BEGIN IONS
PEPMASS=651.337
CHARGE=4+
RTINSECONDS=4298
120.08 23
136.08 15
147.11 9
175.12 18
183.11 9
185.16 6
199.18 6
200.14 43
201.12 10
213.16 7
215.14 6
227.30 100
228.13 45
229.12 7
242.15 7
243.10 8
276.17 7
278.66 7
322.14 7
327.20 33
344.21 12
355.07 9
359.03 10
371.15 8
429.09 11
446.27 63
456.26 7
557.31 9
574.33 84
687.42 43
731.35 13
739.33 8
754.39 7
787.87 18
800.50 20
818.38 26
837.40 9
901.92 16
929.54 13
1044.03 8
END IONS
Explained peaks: 136.08 [immonium Y], 175.12 [y1+], 185.16 [int LV-CO], 200.14 [a2+], 201.12 [int EV-CO], 213.16 [int LV], 215.14 [int LT], 228.13 [b2+], 229.12 [int EV], 242.15 [int IQ], 276.17 [y2+], 278.66 [y5-H2O++], 327.20 [b3+], 344.21 [y6++], 446.27 [y4+], 557.31 [y5-NH3+], 574.33 [y5+], 687.42 [y6+], 787.87 [b14++], 800.50 [y7+], 837.40 [b15++], 901.92 [b16++], 929.54 [y8+]
Match: NLVW(kyn)NAGALHYSDEVEIIQGLTR
Certainty: 35%

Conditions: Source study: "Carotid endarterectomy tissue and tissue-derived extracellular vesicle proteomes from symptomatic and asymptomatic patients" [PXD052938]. Material from Homo sapiens was analysed. Protease for the digest: trypsin. Spectra from Orbitrap Exploris 480, fragmentation method HCD.